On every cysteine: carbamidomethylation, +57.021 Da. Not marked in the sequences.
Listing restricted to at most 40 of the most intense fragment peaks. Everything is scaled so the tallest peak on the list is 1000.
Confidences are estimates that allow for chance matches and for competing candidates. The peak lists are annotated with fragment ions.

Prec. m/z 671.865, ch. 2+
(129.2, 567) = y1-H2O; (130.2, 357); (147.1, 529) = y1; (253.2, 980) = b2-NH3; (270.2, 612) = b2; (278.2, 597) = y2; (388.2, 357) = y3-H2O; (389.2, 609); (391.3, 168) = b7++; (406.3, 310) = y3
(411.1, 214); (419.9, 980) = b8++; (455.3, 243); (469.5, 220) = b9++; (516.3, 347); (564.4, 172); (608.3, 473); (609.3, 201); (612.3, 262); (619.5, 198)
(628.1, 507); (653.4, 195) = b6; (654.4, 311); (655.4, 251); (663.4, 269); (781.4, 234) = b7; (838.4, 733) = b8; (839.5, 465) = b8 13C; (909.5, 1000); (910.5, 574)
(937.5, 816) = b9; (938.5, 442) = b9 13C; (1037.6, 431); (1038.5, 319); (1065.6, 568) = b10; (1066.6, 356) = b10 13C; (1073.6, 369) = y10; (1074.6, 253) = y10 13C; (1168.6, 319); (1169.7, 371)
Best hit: LRPASQQGVQMK
Confidence: secure
Alternative assignments: none close
Chemical formula: C56H99N19O17S
Monoisotopic mass: 1341.7187 Da
Cleavages seen: 7 of 11
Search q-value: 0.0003
Protein match: Caspase recruitment domain-containing protein 6 (CARD6, Q9BX69)
Protein's organism: Homo sapiens
Neutral mass: 1341.715 Da
Stretches of unproven order: L1-R2, P3-Q6

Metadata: The sample analysed here came from Homo sapiens. The sample: run type: fraction series; strain: HCCLM3; material: cultured cells; health: hepatocellular carcinoma; medium: DMEM with 10% fetal bovine serum; extract: whole-cell lysate tryptic peptides, high-pH reversed-phase fractionated; fraction: 4. Cleaved with trypsin. The fragmentation method was HCD, and the measurements were made on Q Exactive HF. Fragment masses are of low resolution, good to about 0.5 m/z.